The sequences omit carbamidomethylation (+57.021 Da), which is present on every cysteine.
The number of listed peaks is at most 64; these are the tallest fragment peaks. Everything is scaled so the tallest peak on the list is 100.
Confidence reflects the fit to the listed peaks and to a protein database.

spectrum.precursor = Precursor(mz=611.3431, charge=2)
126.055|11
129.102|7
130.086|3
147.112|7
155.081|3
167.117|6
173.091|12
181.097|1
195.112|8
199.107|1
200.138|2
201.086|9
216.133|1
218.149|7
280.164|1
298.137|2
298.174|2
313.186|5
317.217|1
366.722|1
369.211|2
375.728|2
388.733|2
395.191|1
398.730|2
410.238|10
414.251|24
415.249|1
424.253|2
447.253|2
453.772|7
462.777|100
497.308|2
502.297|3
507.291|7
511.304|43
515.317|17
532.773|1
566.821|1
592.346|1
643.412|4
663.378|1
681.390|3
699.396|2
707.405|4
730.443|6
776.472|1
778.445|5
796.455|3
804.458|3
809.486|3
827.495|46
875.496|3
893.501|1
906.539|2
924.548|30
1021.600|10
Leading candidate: AEPPPSKPTVAK - confident, 99%
PTMs: none; Molecular formula: C55H92N14O17; Precursor mass error: -4.0 ppm; Matched intensity: 88%; Bond coverage: 9 of 11; Neutral mass: 1220.672 Da
Peak identities:
129.10	y1-H2O
130.09	y1-NH3
147.11	y1
167.12	int. PP-CO
173.09	a2
181.10	int. PT-H2O
195.11	int. PP
199.11	int. PT
200.14	y2-H2O
201.09	b2
216.13	int. SK
218.15	y2
280.16	int. PTV-H2O
298.14	b3
298.17	int. PTV
313.19	int. PSK
317.22	y3
369.21	int. PTVA
395.19	b4
410.24	int. PPSK
414.25	y8^2
453.77	y9-H2O^2
462.78	y9^2
497.31	y5-H2O
502.30	y10-H2O^2
507.29	int. PPPSK
511.30	y10^2
515.32	y5
566.82	y11-H2O^2
643.41	y6
730.44	y7
809.49	y8-H2O
827.50	y8
906.54	y9-H2O
924.55	y9
1021.60	y10

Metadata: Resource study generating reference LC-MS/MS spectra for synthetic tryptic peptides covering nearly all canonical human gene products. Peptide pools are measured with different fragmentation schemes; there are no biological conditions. Recorded for this sample: run type: standard. Dissociation method: HCD. The sample consists of synthetic peptides.